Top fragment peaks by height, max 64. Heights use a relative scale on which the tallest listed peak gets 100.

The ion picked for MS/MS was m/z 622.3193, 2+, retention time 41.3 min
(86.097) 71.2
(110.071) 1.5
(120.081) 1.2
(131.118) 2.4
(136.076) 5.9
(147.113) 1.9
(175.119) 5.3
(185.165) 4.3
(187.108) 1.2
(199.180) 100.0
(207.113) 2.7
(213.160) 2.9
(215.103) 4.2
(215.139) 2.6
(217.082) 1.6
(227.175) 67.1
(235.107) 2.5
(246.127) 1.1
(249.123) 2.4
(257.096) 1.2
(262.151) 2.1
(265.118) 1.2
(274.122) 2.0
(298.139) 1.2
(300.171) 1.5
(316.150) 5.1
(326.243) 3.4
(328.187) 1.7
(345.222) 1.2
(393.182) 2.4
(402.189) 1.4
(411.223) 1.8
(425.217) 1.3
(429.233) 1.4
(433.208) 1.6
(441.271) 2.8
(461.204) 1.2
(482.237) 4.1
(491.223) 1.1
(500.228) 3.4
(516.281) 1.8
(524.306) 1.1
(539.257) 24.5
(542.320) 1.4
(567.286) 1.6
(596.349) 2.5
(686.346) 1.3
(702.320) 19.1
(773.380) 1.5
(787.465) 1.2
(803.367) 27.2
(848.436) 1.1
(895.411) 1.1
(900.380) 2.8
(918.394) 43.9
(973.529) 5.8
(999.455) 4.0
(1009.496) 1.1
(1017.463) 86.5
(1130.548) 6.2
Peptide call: IIVDTYGGYSR (almost certain, 99%)
Formula: C56H86N14O18
Calculated monoisotopic mass: 1242.6245 Da
Mass error: -0.3 ppm
Explained intensity: 91%
From protein: S-adenosylmethionine synthase (metK, P72871)
Position in protein: 274-284
Organism: Synechocystis sp.
Precursor neutral mass: 1242.624 Da
Order taken from the database: none
Peak labels: 86.097 -> Imm-L/I | 136.076 -> Imm-Y | 175.119 -> y1 | 185.165 -> internal IV-CO | 187.108 -> internal VD-CO | 199.180 -> a2 | 213.160 -> internal IV | 215.103 -> internal VD | 217.082 -> internal DT | 227.175 -> b2 | 262.151 -> y2 | 265.118 -> internal TY | 298.139 -> internal VDT-H2O | 316.150 -> internal VDT | 326.243 -> b3 | 328.187 -> internal IVD | 393.182 -> y7-H2O 2+ | 402.189 -> y7 2+ | 425.217 -> y3 | 429.233 -> internal IVDT | 441.271 -> b4 | 482.237 -> y4 | 500.228 -> y9-H2O 2+ | 524.306 -> b5-H2O | 539.257 -> y5 | 542.320 -> b5 | 702.320 -> y6 | 803.367 -> y7 | 900.380 -> y8-H2O | 918.394 -> y8 | 999.455 -> y9-H2O | 1017.463 -> y9 | 1130.548 -> y10

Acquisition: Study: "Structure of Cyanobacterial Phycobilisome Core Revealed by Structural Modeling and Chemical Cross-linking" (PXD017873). Organism of origin: Synechocystis sp. PCC 6803 substr. GT-S. Recorded for this sample: treatment: BS3 chemical cross-linking. The proteins underwent trypsin digestion. Mass spectrometer: Q Exactive HF.